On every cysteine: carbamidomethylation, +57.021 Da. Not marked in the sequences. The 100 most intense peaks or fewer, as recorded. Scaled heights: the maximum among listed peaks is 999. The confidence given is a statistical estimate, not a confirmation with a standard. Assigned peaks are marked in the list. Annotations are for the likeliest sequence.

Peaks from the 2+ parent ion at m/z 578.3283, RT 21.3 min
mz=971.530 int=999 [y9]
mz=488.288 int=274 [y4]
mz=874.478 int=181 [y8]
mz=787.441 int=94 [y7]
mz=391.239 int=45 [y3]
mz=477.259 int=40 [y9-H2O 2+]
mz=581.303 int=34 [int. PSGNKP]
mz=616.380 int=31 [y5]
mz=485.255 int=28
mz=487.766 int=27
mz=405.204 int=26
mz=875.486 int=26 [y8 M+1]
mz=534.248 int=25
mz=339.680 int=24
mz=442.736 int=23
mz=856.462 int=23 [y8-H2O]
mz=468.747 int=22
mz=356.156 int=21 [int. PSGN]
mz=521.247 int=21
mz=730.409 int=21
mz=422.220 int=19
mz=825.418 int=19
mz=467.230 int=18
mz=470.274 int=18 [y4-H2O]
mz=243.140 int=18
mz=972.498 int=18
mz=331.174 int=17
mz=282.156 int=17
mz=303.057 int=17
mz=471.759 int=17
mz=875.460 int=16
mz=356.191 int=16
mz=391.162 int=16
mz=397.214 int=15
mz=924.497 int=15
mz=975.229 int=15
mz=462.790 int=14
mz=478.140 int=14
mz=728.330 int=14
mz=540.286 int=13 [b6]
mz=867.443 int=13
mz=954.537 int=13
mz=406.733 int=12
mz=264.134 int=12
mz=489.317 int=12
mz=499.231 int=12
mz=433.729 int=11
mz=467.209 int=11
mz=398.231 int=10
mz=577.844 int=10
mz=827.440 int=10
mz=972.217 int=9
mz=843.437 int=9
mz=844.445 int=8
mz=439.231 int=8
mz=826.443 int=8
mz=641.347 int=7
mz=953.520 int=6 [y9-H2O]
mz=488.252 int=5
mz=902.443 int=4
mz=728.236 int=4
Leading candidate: AIPSGNKPPFK (99%)
Modifications: none
Molecular formula: C54H86N14O14
Matched intensity: 72%
Measured neutral mass: 1154.642 Da
Termini: one end was not made by the enzyme
Order not fixed by the main ion series: A1-I2, G5-N6, P9-K11

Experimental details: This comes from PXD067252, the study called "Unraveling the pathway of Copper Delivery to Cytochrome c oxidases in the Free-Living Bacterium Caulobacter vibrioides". The sample under study is from Caulobacter vibrioides NA1000. Peptides were produced with trypsin as the protease. The instrument was timsTOF Pro.